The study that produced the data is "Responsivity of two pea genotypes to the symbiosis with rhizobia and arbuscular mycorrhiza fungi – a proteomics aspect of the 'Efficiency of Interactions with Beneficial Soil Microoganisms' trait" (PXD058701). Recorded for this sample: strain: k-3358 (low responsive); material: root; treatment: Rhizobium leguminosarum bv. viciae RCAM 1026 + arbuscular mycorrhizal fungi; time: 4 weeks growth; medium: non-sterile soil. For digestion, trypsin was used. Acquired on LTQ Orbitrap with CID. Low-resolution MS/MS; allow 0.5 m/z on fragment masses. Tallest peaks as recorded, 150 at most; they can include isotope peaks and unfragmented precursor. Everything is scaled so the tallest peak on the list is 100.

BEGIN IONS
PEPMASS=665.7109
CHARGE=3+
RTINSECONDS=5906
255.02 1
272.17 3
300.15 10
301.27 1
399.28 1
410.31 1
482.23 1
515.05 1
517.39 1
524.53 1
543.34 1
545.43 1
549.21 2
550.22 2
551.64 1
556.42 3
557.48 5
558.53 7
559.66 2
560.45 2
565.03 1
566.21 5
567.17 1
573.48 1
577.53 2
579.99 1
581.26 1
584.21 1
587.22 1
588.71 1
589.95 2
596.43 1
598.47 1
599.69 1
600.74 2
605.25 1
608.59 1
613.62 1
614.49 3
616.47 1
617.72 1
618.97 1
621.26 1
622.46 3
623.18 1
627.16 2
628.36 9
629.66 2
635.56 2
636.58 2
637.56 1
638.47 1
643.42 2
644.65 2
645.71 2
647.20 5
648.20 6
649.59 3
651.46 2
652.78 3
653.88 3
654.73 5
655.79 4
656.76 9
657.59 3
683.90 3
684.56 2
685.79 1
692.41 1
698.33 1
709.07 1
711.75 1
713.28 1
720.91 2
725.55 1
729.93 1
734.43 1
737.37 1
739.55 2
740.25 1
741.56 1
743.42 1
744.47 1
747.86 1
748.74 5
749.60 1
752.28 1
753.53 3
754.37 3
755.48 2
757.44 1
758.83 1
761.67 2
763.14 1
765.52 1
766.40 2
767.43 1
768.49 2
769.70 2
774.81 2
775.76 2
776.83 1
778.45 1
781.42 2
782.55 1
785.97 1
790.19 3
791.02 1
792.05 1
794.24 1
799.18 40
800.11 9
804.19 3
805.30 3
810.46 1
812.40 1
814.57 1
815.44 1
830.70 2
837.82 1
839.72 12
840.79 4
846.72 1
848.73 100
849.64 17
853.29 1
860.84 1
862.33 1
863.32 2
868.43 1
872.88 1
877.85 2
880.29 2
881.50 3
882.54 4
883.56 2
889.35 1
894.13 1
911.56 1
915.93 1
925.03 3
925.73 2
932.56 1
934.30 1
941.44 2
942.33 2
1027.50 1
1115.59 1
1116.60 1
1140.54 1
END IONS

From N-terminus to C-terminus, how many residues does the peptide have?
The peptide has 17 residues.

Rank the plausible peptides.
{"LWVTENHPHLVLPALQK": "99%"}

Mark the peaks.
- y15^2, 848.73
- y14^2, 799.18
- y15-18^2, 839.72
- b2, 300.15
- y16^3, 628.36
- y10^2, 558.53
- b16^2, 925.03
- a2, 272.17
- y5, 556.42
- y12^2, 683.90
- y8, 881.50
- b10^2, 614.49
- b7, 880.29

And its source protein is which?
NADP-dependent oxidoreductase domain-containing protein (KIW84_020077, A0A9D4Y8Q0, Pisum sativum), residues 88 to 104; number of other genes with the same peptide: 1.